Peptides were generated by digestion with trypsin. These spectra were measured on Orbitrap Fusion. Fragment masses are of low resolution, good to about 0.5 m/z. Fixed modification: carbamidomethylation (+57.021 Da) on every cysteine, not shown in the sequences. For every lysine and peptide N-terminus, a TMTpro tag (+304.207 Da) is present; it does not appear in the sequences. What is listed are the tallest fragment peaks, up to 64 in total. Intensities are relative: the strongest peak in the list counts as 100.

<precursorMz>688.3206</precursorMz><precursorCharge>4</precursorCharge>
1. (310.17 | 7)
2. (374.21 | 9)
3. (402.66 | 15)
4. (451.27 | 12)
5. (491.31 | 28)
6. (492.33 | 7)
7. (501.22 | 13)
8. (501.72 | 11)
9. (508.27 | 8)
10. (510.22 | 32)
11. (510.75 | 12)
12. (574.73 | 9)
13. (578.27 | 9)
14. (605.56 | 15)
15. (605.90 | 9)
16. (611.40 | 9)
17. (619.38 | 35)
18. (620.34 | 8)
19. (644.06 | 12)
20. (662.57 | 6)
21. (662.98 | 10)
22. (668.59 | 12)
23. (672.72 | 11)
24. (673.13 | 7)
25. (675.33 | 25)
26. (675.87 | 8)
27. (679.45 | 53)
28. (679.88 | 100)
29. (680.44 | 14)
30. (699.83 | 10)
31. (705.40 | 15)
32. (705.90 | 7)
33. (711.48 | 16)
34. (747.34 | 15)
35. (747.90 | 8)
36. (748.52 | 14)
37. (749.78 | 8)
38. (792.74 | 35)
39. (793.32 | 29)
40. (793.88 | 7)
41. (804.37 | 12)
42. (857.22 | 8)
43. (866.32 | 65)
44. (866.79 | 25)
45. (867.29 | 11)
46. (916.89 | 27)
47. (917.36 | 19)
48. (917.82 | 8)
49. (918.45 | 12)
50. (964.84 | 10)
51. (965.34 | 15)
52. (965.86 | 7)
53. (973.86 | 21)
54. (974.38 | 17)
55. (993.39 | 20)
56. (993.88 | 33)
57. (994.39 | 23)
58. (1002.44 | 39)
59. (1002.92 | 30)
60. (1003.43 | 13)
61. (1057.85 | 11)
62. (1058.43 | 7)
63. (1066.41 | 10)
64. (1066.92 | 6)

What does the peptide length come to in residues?
20 residues.

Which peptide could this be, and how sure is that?
WQQGNTFSCSVMHEALHNHY, probability 99%

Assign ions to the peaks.
b2 2+	310.17
b1	491.31
b1 M+1	492.33
b2	619.38
b2 M+1	620.34
y18 3+	711.48
b3	747.34
y12 2+	749.78
y13 2+	792.74
b4	804.37
y14 2+ or b12 2+	866.32
y15 2+	916.89
y16 2+	973.86
y17 2+	1002.44
y18 2+	1066.41

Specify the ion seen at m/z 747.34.
The ion b3 gives the peak at m/z 747.34; it corresponds to the first 3 residues (WQQ), charge 1+.

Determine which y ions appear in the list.
y12, y13, y15, y16, y17 and y18.

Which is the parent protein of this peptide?
Ig-like domain-containing protein (F7HL06), residues 334 to 353 (other genes whose proteins hold it: 3).